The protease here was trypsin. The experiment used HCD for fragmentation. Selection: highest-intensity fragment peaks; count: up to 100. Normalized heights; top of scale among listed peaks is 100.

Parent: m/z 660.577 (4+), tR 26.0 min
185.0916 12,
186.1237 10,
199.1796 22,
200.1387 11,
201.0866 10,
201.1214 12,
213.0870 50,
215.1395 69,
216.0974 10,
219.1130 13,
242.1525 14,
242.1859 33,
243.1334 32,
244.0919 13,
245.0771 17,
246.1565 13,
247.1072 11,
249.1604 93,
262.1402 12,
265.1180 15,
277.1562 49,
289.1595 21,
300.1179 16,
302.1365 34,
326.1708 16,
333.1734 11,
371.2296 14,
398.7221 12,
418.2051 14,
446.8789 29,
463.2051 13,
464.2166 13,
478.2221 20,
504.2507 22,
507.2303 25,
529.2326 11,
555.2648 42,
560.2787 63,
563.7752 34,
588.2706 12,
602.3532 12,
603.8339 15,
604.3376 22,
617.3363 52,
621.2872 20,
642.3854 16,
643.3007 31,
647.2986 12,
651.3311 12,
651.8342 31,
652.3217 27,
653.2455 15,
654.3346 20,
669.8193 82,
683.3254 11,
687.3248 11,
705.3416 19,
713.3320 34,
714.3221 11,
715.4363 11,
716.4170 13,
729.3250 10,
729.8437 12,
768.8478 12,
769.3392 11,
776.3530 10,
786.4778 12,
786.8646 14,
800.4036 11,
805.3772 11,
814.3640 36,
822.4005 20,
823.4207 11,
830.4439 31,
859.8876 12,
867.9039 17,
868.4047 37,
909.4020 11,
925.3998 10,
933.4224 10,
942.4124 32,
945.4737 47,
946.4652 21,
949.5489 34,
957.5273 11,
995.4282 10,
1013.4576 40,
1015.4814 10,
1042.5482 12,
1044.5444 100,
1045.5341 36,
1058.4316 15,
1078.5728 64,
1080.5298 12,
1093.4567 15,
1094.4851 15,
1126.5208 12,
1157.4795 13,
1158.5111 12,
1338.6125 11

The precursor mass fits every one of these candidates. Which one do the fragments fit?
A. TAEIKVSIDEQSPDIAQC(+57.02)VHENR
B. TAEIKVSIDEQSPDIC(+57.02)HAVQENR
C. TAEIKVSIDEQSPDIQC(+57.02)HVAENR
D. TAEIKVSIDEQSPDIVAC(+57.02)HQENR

Best fit: A

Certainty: confident, 99%
Peak identities: 289.1595 [y2], 300.1179 [internal-SPD], 302.1365 [b3], 326.1708 [internal-PDI], 418.2051 [y3], 446.8789 [y11^3], 463.2051 [y7-NH3^2], 507.2303 [y8^2], 555.2648 [y4], 563.7752 [y9^2], 621.2872 [y10^2], 642.3854 [b6], 651.3311 [b12^2], 654.3346 [y5], 669.8193 [y11^2], 713.3320 [y12^2], 768.8478 [y13-NH3^2], 814.3640 [y6], 822.4005 [b22^3], 925.3998 [y7-NH3], 942.4124 [y7], 957.5273 [b9], 995.4282 [y8-H2O], 1013.4576 [y8], 1126.5208 [y9], 1338.6125 [y11]
Likely co-fragmented peptide: LKEYALAIEAAK (2+), giving 242.1859 [b2], 371.2296 [b3], 602.3532 [y6], 715.4363 [y7], 786.4778 [y8], 1078.5728 [y10]